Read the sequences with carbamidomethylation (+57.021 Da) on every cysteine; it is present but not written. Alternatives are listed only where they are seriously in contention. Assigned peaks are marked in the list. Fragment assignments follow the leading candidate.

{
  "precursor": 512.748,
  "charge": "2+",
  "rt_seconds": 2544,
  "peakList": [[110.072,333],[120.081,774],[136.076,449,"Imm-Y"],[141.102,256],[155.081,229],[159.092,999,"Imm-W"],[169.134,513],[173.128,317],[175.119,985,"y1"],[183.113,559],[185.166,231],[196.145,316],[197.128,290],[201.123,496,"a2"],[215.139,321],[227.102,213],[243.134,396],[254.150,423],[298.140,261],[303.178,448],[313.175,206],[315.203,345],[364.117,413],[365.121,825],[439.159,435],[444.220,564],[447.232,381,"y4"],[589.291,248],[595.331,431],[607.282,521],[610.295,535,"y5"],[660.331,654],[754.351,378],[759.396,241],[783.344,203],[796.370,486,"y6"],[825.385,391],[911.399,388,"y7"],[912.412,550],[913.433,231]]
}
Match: IDWYNSAR
Estimated probability: 0.99
Formula: C46H65N13O14
Backbone bonds with an ion: 5 of 7
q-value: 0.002
Measured neutral mass: 1023.481 Da
Stretches of unproven order: N5-A7

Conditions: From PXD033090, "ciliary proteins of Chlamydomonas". The sample under study is from Chlamydomonas reinhardtii. Recorded for this sample: strain: 21gr (CC-1690, mt+); genotype: wild type; material: cilia. Cleavage enzyme: trypsin. The mass spectrometer used was Q Exactive HF, with HCD as the fragmentation method.